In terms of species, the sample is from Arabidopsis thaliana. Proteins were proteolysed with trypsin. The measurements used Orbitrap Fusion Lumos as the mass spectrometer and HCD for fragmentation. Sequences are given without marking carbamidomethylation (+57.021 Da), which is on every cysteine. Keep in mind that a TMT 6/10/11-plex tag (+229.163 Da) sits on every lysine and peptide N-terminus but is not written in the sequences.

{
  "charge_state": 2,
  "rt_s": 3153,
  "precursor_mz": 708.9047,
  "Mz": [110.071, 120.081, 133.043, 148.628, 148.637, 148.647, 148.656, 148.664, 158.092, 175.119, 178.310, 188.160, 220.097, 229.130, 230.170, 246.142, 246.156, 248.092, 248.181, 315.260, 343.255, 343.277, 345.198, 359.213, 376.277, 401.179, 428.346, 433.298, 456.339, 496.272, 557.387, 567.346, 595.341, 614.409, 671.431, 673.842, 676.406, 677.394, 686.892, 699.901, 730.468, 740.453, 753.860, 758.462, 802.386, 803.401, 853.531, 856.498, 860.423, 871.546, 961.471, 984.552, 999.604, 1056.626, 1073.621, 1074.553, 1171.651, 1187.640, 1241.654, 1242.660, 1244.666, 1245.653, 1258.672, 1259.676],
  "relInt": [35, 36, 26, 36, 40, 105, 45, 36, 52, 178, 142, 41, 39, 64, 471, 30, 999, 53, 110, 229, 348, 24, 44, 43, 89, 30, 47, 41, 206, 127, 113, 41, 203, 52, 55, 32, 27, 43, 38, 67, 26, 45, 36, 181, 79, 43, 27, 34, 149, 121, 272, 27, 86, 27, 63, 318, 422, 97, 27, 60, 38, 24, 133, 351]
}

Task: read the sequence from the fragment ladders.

With m/z 708.9047 and charge 2+, the precursor has a neutral mass of 1415.795 Da.

The y ions, taken from the C-terminus, build up from water plus a proton (19.018):
y1 175.119: +156.101 = R
y2 246.156: +71.037 = A
y 803.401: +557.245 = an unassigned stretch
y 860.423: +57.022 = G
y 961.471: +101.048 = T
y 1074.553: +113.082 = L/I
MH+ minus the last y ion: 342.25 = L/I with the terminal +229.16

In the b series, reading runs from the N-terminus and begins at a proton (1.007):
b1 343.255: +342.248 = L/I with the terminal +229.16
b2 456.339: +113.084 = L/I
b3 557.387: +101.048 = T
b4 614.409: +57.022 = G
b5 671.431: +57.022 = G
b6 758.462: +87.031 = S
b7 871.546: +113.084 = L/I
b8 999.604: +128.058 = Q
b9 1056.626: +57.022 = G
b10 1171.651: +115.025 = D
MH+ less water exceeds the last b ion by 227.14, corresponding to a gap that may be A + R, or L/I + N, or Q + V (this step gives no order)

matched_peptide = LLTGGSLQGDAR; calculated_mass = 1415.794 Da. Note that the steps do not separate L from I.

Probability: 99%
Peak identities: y1-NH3 at 158.092, y1 at 175.119, y2-NH3 at 229.130, intact tag at 230.170, y2 at 246.156, a1 at 315.260, b1 at 343.255, y4-NH3 at 401.179, a2 at 428.346, b2 at 456.339, b3 at 557.387, b4 at 614.409, b5 at 671.431, precursor-H2O++ at 699.901, a6 at 730.468, b6-H2O at 740.453, b6 at 758.462, y8 at 803.401, b7-H2O at 853.531, y9 at 860.423, b7 at 871.546, y10 at 961.471, b8 at 999.604, b9 at 1056.626, y11 at 1074.553, b10 at 1171.651